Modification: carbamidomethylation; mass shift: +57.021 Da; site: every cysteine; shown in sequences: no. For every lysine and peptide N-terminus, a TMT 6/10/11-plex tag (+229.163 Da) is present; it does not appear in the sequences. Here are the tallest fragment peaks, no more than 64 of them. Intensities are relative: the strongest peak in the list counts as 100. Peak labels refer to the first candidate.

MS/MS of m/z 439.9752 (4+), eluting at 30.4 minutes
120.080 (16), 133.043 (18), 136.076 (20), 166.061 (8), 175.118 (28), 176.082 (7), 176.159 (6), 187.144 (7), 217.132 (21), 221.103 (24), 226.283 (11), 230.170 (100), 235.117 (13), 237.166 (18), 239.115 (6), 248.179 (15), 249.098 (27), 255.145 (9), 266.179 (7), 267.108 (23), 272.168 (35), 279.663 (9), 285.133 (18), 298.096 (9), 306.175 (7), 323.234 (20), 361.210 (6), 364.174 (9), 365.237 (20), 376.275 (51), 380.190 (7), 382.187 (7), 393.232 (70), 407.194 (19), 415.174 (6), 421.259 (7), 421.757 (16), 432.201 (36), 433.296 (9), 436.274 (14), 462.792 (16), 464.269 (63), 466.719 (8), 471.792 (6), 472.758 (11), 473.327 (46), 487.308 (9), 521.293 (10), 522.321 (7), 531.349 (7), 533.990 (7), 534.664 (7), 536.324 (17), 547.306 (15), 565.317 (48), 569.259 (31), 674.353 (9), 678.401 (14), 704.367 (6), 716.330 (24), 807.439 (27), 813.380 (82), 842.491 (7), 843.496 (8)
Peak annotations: y1 +R 175.118; y2 +P 272.168; y3 +C 432.201; y4 +H 569.259; y4 2+ 285.133; y5 +F 716.330; y6 +P 813.380; y6 2+ 407.194; b1 +Y 393.232; b2 +A 464.269; b3 +T 565.317; b4 +L 678.401; b5 +E 807.439; b6 2+ +H 472.758; y2-NH3 255.145; y3-NH3 415.174; b3-H2O 547.306; a1 365.237; a2 436.274; int HP 235.117; int EH-CO 239.115; int EH-H2O 249.098; int EH 267.108; int HC 298.096; int LEH 380.190; int HPF 382.187; imm(F) 120.080; imm(C(cam)) 133.043; imm(Y) 136.076; intact tag 230.170
Top hit: YATLEHPFHCPR
Conf.: 99%
Calculated mass: 1755.8718 Da
Matched intensity: 66%
Cleavages seen: 11 of 11
Protein match: Frizzled-2 (FZD2, Q14332)
Species: Homo sapiens

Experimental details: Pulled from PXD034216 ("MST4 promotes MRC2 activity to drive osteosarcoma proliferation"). The sample material stems from Homo sapiens. Experimental condition: strain: SaOS-2; material: osteosarcoma cells; tmt mix: MST4 overexpression and empty vector control, three replicates each. Digestion enzyme: trypsin. Which instrument and fragmentation? Orbitrap Fusion and HCD.